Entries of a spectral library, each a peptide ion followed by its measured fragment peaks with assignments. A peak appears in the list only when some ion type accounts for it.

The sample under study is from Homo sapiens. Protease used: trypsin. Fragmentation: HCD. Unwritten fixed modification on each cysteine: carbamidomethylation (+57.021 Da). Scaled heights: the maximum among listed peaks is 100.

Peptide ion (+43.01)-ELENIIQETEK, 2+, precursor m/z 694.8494
129.102 [15] (y1-H2O)
130.086 [9] (y1-NH3)
145.061 [28] (a1)
147.113 [14] (y1)
173.056 [100] (b1)
200.139 [14] (int NI-CO)
215.139 [27] (int LE-CO)
225.124 [10] (int LE-H2O)
226.083 [8] (int EN-H2O)
228.134 [13] (int NI)
242.150 [12] (int IQ)
243.133 [27] (int LE)
244.093 [12] (int EN)
258.109 [7] (int QE)
258.145 [14] (a2)
276.156 [10] (y2)
286.140 [42] (b2)
339.166 [10] (int LEN-H2O)
357.177 [44] (int LEN)
371.194 [8] (int IQE)
377.203 [35] (y3)
415.183 [18] (b3)
470.263 [8] (int LENI)
488.238 [16] (y4-H2O)
506.245 [27] (y4)
529.227 [17] (b4)
616.294 [14] (y5-H2O)
617.279 [25] (y5-NH3)
634.305 [36] (y5)
642.311 [13] (b5)
747.388 [67] (y6)
860.473 [21] (y7)
974.515 [32] (y8)
1103.560 [18] (y9)
Certainty: secure

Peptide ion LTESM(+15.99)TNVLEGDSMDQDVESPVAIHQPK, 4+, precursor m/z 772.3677
187.144 [17] (a2)
197.128 [18] (b2-H2O)
215.139 [25] (b2)
243.134 [19] (int LE)
244.093 [18] (int DQ)
244.165 [50] (y2)
266.124 [26] (int HQ)
355.195 [24] (y3-NH3)
359.119 [27] (int DQD)
445.265 [38] (y8^2)
488.780 [22] (y9^2)
509.283 [55] (y4)
622.371 [27] (y5)
660.351 [29] (y12^2)
693.409 [52] (y6)
715.870 [24] (y13-NH3^2)
724.375 [28] (y13^2)
729.337 [23] (b7-CH4SO)
781.893 [57] (y14^2)
828.411 [87] (b8-CH4SO)
847.419 [26] (y15^2)
889.526 [100] (y8)
890.929 [42] (y16^2)
976.561 [76] (y9)
976.956 [51] (y18^2)
1032.464 [27] (y19-H2O^2)
1032.969 [42] (y19-NH3^2)
1041.474 [50] (y19^2)
1105.600 [75] (y10)
1204.674 [24] (y11)
1319.687 [25] (y12)
Certainty: probable